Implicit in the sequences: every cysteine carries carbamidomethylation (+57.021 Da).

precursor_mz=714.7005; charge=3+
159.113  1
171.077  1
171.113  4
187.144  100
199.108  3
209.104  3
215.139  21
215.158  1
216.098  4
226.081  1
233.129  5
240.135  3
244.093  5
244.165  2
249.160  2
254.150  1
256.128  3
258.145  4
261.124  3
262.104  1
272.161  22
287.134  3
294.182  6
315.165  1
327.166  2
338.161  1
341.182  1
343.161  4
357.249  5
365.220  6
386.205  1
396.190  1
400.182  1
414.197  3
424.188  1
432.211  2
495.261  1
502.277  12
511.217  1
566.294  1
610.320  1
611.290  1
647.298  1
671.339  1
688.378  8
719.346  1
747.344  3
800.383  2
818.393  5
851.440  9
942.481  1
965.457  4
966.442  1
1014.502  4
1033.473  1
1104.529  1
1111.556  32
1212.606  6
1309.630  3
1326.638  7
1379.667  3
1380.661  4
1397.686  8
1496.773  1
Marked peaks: a2 (187.144); y9 (1111.556); b3 (272.161); b2 (215.139); y4 (502.277); y7 (851.440); y12 (1397.686); y6 (688.378); y11 (1326.638); y10 (1212.606); y3 (365.220); y2 (294.182); internal SSS-H2O (244.093); internal PY-CO (233.129); internal GIS (258.145); y8 (1014.502); internal IG (171.113); y12-NH3 (1380.661); internal NT (216.098); internal PYYSVH (747.344); internal PY (261.124); internal ANT (287.134); y11-NH3 (1309.630); internal GIS-H2O (240.135); internal HA (209.104); y12-H2O (1379.667); internal TP (199.108); a3 (244.165); internal PYY (424.188); internal VANT (386.205); internal PYYS (511.217); b3-H2O (254.150); internal SSS (262.104)
Proposed peptides:
1. TIGISSSVANTPYYSVHAFK (99%)
Modified residues: none
Calculated mass: 2141.0793 Da
Mass error: +0.2 ppm
Bonds covered: 12 of 19
Neutral mass: 2141.080 Da
Order not fixed by the main ion series: T1-I2, I4-V8, S15-V16, F19-K20

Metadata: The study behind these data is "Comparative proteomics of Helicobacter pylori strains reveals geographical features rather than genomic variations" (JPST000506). The sample: organism: Helicobacter pylori. Digestion was done with trypsin.